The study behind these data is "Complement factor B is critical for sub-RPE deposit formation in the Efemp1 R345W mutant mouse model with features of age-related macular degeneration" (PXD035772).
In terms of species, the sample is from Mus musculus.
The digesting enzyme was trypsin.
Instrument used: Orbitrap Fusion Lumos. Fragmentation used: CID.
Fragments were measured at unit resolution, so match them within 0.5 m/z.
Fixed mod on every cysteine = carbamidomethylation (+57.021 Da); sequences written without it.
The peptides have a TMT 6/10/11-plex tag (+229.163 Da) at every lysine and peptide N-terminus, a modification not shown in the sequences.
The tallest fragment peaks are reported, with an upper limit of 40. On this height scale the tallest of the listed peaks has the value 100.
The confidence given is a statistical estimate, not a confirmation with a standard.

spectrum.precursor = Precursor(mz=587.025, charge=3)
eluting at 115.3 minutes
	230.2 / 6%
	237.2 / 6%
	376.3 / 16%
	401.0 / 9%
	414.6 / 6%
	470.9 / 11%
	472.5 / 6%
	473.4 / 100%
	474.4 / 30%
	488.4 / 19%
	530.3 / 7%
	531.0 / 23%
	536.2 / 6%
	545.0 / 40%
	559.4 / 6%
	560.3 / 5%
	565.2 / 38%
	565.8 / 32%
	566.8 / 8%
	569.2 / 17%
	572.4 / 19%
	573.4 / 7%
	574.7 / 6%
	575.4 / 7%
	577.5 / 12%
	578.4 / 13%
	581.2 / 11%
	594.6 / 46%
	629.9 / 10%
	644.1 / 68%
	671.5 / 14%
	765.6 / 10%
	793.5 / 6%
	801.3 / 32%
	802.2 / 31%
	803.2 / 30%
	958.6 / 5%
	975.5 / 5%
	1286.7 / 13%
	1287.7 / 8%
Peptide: GSRPNSFIVVPK
Confidence: 99%
Molecular formula: C75[13C]8H137N19[15N]2O20 | Calculated monoisotopic mass: 1758.0558 Da | Share of listed intensity explained: 57% | Organism: Mus musculus
Peak labels:
376.3  y1 +K
473.4  y2 +P
237.2  y2++
572.4  y3 +V
671.5  y4 +V
530.3  b3 +GSR
414.6  b6++ +PNS
975.5  b7 +F
488.4  b7++
545.0  b8++ +I
594.6  b9++ +V
1286.7  b10 +V
644.1  b10++
958.6  b7-NH3
581.2  p-H2O+++
474.4  y2 isotope
573.4  y3 isotope
1287.7  b10 isotope